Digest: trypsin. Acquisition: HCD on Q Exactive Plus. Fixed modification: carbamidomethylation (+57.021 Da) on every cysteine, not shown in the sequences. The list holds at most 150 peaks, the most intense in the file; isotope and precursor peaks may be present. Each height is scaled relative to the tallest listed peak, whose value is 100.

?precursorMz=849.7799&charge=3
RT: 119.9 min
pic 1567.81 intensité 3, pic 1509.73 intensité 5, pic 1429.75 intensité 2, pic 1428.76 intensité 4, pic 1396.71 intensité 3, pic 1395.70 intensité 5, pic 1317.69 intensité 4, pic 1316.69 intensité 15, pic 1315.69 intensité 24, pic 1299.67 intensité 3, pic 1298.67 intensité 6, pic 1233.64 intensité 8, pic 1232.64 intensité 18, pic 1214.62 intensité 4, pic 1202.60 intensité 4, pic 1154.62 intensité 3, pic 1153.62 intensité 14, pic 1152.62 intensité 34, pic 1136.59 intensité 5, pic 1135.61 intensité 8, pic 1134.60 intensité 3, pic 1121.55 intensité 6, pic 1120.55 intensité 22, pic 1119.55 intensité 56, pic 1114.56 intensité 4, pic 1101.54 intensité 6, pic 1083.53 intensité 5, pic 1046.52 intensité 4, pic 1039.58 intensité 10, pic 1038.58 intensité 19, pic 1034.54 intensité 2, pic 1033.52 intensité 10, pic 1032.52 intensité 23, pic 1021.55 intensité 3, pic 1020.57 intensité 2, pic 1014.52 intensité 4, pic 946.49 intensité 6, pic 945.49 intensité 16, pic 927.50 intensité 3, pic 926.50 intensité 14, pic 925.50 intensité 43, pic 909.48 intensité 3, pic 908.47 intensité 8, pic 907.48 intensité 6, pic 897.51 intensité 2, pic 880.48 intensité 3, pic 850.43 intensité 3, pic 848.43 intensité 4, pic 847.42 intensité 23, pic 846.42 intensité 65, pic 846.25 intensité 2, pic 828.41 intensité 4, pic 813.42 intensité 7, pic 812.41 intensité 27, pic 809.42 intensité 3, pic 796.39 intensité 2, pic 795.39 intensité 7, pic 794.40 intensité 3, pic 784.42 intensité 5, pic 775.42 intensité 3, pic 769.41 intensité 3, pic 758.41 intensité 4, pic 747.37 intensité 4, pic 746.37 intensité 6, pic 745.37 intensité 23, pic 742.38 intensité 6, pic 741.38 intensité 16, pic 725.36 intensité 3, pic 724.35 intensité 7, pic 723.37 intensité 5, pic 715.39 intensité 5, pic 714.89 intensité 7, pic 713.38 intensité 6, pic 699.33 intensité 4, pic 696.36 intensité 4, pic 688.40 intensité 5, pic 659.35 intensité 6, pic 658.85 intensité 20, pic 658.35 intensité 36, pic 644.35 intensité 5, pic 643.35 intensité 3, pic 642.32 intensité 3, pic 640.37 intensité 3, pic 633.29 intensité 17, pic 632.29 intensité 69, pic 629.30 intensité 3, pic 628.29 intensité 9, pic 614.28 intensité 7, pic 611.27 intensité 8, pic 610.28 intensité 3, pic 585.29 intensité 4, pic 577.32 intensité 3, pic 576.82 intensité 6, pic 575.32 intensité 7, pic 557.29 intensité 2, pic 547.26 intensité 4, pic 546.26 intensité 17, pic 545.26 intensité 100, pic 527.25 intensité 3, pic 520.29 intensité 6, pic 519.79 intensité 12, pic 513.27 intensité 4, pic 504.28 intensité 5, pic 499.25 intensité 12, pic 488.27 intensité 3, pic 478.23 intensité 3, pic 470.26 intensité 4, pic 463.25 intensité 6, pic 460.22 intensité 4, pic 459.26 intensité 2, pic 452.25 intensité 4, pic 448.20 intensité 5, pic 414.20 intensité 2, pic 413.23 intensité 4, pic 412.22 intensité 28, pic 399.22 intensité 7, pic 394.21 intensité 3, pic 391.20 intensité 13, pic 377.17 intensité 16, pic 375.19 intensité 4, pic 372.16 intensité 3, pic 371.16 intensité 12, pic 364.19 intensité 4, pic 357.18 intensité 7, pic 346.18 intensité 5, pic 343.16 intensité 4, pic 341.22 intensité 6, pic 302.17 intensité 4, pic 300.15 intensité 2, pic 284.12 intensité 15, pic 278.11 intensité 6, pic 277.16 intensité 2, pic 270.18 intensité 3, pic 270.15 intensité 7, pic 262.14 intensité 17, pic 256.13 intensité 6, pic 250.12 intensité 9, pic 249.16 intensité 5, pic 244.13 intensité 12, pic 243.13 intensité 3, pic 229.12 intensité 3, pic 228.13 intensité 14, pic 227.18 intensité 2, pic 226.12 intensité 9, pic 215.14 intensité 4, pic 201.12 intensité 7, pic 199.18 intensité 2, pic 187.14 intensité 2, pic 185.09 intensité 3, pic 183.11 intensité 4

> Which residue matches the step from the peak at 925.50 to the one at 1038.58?
Gap 113.08: leucine or isoleucine (L/I), residue mass 113.08.

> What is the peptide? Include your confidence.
{"LGVENDIALLNYLSSVTLSPADKD": "confident"}

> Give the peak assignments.
183.11 -> internal LS-H2O; 185.09 -> internal SP; 187.14 -> internal TL-CO; 199.18 -> internal LL-CO; 201.12 -> internal LS; 215.14 -> internal TL; 227.18 -> internal LL; 228.13 -> internal LN; 229.12 -> internal VE; 244.13 -> y2-H2O; 249.16 -> internal YL-CO; 250.12 -> internal NY-CO; 256.13 -> internal SPA; 262.14 -> y2; 270.18 -> b3; 277.16 -> internal YL; 278.11 -> internal NY; 284.12 -> internal PAD; 300.15 -> internal DIA; 302.17 -> internal TLS; 341.22 -> internal LLN; 343.16 -> internal VEN; 364.19 -> y7-H2O^2+; 371.16 -> internal SPAD; 372.16 -> internal SPAD 13C; 375.19 -> internal SSVT; 377.17 -> y3; 391.20 -> internal LNY; 399.22 -> b4; 412.22 -> internal PADK; 414.20 -> internal NDIA; 448.20 -> y4; 478.23 -> internal NYLS; 504.28 -> internal LLNY; 513.27 -> b5; 527.25 -> y5-H2O; 545.26 -> y5; 546.26 -> y5 13C; 547.26 -> y5 13C2; 610.28 -> b6-H2O; 611.27 -> b6-NH3; 614.28 -> y6-H2O; 628.29 -> b6; 629.30 -> b6 13C; 632.29 -> y6; 633.29 -> y6 13C; 713.38 -> a7; 723.37 -> b7-H2O; 724.35 -> b7-NH3; 725.36 -> b7-NH3 13C; 741.38 -> b7; 742.38 -> b7 13C; 745.37 -> y7; 746.37 -> y7 13C; 784.42 -> a8; 794.40 -> b8-H2O; 795.39 -> b8-NH3; 796.39 -> b8-NH3 13C; 812.41 -> b8; 813.42 -> b8 13C; 828.41 -> y8-H2O; 846.42 -> y8; 847.42 -> y8 13C; 848.43 -> y8 13C2; 897.51 -> a9; 907.48 -> b9-H2O; 908.47 -> b9-NH3; 909.48 -> b9-NH3 13C; 925.50 -> b9; 926.50 -> b9 13C; 927.50 -> b9 13C2; 945.49 -> y9; 946.49 -> y9 13C; 1020.57 -> b10-H2O; 1021.55 -> b10-NH3; 1032.52 -> y10; 1033.52 -> y10 13C; 1038.58 -> b10; 1101.54 -> y11-H2O; 1119.55 -> y11; 1120.55 -> y11 13C; 1121.55 -> y11 13C2; 1135.61 -> b11-NH3; 1152.62 -> b11; 1153.62 -> b11 13C; 1154.62 -> b11 13C2; 1214.62 -> y12-H2O; 1232.64 -> y12; 1233.64 -> y12 13C; 1298.67 -> b12-NH3; 1299.67 -> b12-NH3 13C; 1315.69 -> b12; 1316.69 -> b12 13C; 1317.69 -> b12 13C2; 1395.70 -> y13; 1396.71 -> y13 13C; 1428.76 -> b13; 1509.73 -> y14

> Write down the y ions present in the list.
y2, y3, y4, y5, y6, y7, y8, y9, y10, y11, y12, y13 and y14.

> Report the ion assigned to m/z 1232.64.
The peak at m/z 1232.64 belongs to y12, i.e. the last 12 residues (LSSVTLSPADKD), charge 1+.

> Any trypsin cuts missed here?
The enzyme failed to cut after K23, giving a count of 1.